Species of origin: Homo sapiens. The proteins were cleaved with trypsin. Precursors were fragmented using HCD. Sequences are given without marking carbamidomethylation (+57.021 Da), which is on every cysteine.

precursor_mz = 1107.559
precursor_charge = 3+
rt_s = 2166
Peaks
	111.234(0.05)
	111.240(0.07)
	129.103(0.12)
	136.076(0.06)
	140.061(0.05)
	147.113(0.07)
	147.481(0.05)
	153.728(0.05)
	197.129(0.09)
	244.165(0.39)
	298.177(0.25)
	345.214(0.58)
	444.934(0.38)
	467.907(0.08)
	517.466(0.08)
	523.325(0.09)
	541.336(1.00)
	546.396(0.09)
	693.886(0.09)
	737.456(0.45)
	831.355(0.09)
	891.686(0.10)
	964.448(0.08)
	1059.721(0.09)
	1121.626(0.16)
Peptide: ATNYDSPVPGQSQPNGQSVAVTGAQQPVPVTPK as its M+1 isotope
Assignment confidence: weak
Other contenders: nothing close
Precursor neutral mass: 3319.655 Da (M+1 peak)
Fragment assignments: 147.113: y1, 244.165: y2, 345.214: y3, 541.336: y5, 737.456: y7, 1121.626: y11, 129.103: y1-H2O, 523.325: y5-H2O, 831.355: b8-NH3, 197.129: internal PV, 298.177: internal PVT, 136.076: imm Y